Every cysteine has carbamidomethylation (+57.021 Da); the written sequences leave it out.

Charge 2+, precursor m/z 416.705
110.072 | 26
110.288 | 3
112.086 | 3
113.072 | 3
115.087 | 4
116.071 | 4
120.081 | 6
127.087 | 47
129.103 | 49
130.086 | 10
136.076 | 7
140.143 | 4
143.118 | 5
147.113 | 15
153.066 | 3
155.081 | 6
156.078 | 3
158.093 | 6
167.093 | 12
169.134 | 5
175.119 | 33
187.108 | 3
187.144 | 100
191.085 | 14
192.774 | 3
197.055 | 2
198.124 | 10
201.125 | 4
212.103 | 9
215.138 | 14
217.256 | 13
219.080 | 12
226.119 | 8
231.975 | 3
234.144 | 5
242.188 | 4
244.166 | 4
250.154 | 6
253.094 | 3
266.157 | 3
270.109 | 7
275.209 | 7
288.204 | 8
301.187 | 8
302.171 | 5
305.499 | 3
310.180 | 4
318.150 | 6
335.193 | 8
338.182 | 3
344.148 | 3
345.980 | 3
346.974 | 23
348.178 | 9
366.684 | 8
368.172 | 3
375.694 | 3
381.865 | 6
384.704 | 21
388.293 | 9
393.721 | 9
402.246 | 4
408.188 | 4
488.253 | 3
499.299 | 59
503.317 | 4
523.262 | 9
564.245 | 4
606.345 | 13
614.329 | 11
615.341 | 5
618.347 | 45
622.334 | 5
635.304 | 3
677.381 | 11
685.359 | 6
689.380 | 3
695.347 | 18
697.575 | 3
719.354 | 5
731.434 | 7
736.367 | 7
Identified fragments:
* 112.086 = imm. R-NH3
* 155.081 = b2-CH4SO
* 158.093 = y1-NH3
* 175.119 = y1
* 191.085 = a2
* 219.080 = b2
* 250.154 = y4^2
* 270.109 = b3-CH4SO
* 288.204 = y2
* 384.704 = precursor-CH4SO^2
* 402.246 = y3
* 408.188 = precursor-NH3^2
* 499.299 = y4
* 614.329 = y5
* 685.359 = y6
Possible identities: {"M(+15.99)ADPNIR": "99%"}
Modified residues: oxidation on M1
Elemental formula: C33H57N11O12S
Calculated monoisotopic mass: 831.3909 Da
Matched intensity: 23%
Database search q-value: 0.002
Taxon: Homo sapiens
Measured neutral mass: 831.395 Da
Specificity: one end was not made by the enzyme
Residues the ladder does not order: none

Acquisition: The sample was obtained from Homo sapiens. Proteins were subjected to digestion with trypsin. Mass spectrometer: Q Exactive. Fragmentation method: HCD.